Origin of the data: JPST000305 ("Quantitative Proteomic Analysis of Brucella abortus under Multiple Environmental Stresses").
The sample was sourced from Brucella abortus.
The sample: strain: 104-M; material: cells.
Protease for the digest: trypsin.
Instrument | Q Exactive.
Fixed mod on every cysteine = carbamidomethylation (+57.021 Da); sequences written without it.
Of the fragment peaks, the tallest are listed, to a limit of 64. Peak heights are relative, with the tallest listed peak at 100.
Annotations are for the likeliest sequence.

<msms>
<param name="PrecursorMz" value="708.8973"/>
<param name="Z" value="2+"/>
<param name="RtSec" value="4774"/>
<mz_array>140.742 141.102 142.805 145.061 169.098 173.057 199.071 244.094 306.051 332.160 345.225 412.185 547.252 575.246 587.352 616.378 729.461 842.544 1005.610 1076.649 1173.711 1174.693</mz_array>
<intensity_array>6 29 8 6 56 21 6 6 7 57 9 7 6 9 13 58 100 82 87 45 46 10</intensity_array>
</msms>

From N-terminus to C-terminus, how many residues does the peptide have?
A total of 14 residues.

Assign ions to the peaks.
729.461 [y7], 1005.610 [y9], 842.544 [y8], 616.378 [y6], 332.160 [internal PAY], 169.098 [internal AP], 1173.711 [y11], 1076.649 [y10], 141.102 [internal AP-28], 173.057 [b2], 587.352 [y11(2+)], 575.246 [b6], 345.225 [y3], 412.185 [b5], 244.094 [b3], 547.252 [a6], 145.061 [a2]

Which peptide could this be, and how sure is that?
N[Deamidated]GAPAYILSALGIR (prob. 0.95)

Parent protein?
Iron compound ABC transporter, periplasmic iron compound-binding protein (BruAb2_0476, Q578N6), residues 235 to 248.